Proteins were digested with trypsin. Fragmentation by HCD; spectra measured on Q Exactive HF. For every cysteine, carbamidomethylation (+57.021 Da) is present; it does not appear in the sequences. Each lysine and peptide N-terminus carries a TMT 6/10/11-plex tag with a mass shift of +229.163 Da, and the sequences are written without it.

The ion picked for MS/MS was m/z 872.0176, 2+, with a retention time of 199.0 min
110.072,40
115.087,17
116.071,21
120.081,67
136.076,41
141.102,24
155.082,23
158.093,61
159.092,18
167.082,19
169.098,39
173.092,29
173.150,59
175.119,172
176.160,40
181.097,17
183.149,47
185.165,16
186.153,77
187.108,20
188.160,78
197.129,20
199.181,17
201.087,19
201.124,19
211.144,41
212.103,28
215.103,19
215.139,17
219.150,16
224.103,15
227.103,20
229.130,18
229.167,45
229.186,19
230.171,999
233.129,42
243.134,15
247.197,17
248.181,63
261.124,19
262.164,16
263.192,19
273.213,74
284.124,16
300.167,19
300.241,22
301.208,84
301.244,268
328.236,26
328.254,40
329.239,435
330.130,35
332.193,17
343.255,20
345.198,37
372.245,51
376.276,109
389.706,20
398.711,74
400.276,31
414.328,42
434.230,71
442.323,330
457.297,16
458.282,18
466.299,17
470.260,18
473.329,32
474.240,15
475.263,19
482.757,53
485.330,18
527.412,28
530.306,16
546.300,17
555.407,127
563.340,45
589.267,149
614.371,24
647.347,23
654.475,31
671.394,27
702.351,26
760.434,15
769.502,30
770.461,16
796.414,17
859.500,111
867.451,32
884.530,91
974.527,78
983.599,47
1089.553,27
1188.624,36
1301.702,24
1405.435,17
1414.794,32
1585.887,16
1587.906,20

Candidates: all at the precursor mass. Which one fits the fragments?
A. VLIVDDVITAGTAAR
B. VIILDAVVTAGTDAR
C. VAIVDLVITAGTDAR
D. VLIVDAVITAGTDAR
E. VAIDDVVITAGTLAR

Pick A, VLIVDDVITAGTAAR. The counts of b and y ions that match are 18 for A, 7 for B, 4 for C, 11 for D and 5 for E.

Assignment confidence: very high
Identified fragments: {"158.093": "y1-NH3+", "175.119": "y1+", "229.130": "y2-NH3+", "230.171": "cleaved tag", "300.167": "y3-NH3+", "301.244": "a1+", "329.239": "b1+", "330.130": "internal VDD", "414.328": "a2+", "442.323": "b2+", "475.263": "y5+", "527.412": "a3+", "546.300": "y6+", "555.407": "b3+", "647.347": "y7+", "654.475": "b4+", "760.434": "y8+", "769.502": "b5+", "859.500": "y9+", "884.530": "b6+", "974.527": "y10+", "983.599": "b7+", "1089.553": "y11+", "1188.624": "y12+", "1301.702": "y13+", "1414.794": "y14+"}